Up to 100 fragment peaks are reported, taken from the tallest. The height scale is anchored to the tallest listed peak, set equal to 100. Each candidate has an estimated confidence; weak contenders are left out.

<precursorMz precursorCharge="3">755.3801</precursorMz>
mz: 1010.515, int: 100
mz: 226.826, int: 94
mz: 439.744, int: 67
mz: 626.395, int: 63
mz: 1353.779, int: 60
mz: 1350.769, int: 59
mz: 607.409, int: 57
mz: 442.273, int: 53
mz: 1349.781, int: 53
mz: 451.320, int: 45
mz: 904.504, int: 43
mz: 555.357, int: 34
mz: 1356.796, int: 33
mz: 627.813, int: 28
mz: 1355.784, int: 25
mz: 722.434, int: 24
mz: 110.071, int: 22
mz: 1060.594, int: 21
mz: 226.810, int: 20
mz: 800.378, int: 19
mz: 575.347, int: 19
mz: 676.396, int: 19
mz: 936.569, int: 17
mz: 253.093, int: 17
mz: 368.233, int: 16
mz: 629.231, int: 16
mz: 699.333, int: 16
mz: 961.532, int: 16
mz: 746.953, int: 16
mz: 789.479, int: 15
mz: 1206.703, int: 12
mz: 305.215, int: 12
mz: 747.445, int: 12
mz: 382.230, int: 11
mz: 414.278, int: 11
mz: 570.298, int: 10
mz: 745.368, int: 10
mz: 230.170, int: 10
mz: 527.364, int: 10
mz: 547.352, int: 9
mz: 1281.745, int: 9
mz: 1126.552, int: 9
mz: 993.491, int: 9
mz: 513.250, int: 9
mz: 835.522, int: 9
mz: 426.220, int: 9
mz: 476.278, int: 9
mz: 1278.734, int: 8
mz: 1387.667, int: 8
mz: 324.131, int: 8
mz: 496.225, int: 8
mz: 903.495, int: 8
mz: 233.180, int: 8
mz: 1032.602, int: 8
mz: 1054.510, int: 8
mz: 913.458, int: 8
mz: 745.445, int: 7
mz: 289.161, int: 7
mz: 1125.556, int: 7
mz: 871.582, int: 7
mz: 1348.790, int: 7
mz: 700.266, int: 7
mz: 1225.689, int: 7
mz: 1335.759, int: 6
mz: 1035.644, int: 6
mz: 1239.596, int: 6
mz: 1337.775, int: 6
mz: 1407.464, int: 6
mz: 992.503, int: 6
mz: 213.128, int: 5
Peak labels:
y2 289.16
y3 426.22
y4 513.25
y5 699.33
y6 800.38
y7 913.46
y8 1010.52
y10 1239.60
b1 442.27
b2 555.36
b3 626.40
b4++ 382.23
b5++ 439.74
b7++ 570.30
b8++ 627.81
y4-NH3 496.23
y8-H2O 992.50
y8-NH3 993.49
b4-H2O 745.45
a1 414.28
a2 527.36
internal AHD 324.13
Imm-H 110.07
intact tag 305.22
Putative peptide: [+304.2071]-HIAHDFNDPLTWSHNR
Reliability: 99%
Competing matches: n/a
Elemental formula: C95[13C]7H147N29[15N]2O28 | Monoisotopic mass: 2263.1207 Da | Bond coverage: 14 of 15 | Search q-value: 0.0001 | Order not fixed by the main ion series: N15-R16

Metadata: Digestion of the proteins employed trypsin. The instrument in this experiment was Orbitrap Fusion Lumos.